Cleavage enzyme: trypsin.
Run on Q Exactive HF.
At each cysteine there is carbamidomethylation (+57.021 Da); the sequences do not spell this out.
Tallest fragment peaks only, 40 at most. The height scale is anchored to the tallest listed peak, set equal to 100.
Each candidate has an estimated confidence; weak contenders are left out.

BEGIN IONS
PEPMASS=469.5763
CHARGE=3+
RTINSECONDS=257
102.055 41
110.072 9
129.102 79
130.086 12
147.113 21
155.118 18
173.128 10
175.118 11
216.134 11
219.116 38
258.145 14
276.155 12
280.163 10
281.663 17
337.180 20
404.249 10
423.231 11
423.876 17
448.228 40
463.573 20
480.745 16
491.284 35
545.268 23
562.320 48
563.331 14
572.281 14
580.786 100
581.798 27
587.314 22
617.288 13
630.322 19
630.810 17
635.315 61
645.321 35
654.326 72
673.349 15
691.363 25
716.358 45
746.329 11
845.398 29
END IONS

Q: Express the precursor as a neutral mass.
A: 1405.707 Da, i.e. (m/z − 1.00728) × 3.

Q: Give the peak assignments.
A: y(1)-H2O 129.102, y(11)(2+) 654.326, y(5) 562.320, b(6) 716.358, immonium E 102.055, y(4) 491.284, y(11)-H2O(2+) 645.321, b(7) 845.398, y(6) 691.363, b(5) 587.314, y(1) 147.113, parent-H2O(3+) 463.573, y(6)-H2O(2+) 337.180, b(11)(2+) 630.810, y(5)(2+) 281.663, y(6)-H2O 673.349, y(2)-H2O 258.145, y(2) 276.155, y(1)-NH3 130.086, SK internal 216.134, a(2) 173.128, y(3) 404.249

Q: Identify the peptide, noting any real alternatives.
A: VTRETEEASKEK
Confidence: high, 99%
Lower-ranked matches: none close

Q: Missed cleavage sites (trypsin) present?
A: Yes, 2; the enzyme did not cut after R3 and K10.

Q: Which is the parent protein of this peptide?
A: Uncharacterized protein (A0A7M7IMA8), residues 214 to 225.

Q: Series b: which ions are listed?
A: b5, b6, b7 and b11.